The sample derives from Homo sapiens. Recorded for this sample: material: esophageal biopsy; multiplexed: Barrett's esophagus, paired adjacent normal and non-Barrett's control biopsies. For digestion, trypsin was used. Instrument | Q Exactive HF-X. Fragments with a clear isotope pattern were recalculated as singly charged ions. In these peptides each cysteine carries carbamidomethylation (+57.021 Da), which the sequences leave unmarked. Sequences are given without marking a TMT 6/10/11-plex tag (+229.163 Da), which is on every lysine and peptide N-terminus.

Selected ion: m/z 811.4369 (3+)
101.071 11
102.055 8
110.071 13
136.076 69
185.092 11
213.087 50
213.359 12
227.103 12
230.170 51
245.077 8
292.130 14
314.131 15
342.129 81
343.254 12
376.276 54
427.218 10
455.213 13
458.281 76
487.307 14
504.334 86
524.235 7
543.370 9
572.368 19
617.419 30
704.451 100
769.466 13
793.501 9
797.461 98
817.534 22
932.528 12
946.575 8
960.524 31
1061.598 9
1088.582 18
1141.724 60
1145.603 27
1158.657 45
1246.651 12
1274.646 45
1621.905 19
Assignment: IDLPEYQGEPDEISIQK (very high)
Molecular formula: C103[13C]8H176N22[15N]2O36 | Monoisotopic mass: 2431.2888 Da | Precursor error: +0.0 ppm | Bond coverage: 14 of 16 | Organism: Homo sapiens | Order not shown by the fragments: L3-E5
Ions assigned: 704.451 y4, 797.461 b5, 504.334 y2, 342.129 int. EPD, 458.281 b2, 136.076 imm(Y), 376.276 y1, 230.170 whole tag, 213.087 int. PD, 1158.657 y8, 1274.646 b9, 960.524 b6, 617.419 y3, 1145.603 b8, 817.534 y5, 1088.582 b7, 292.130 int. YQ, 487.307 y2-NH3, 769.466 a5, 455.213 int. DLPE, 227.103 int. PE, 1246.651 a9, 932.528 a6, 343.254 b1, 185.092 int. PD-CO, 101.071 imm(Q), 543.370 a3, 1061.598 y7, 946.575 y6, 102.055 imm(E), 245.077 int. DE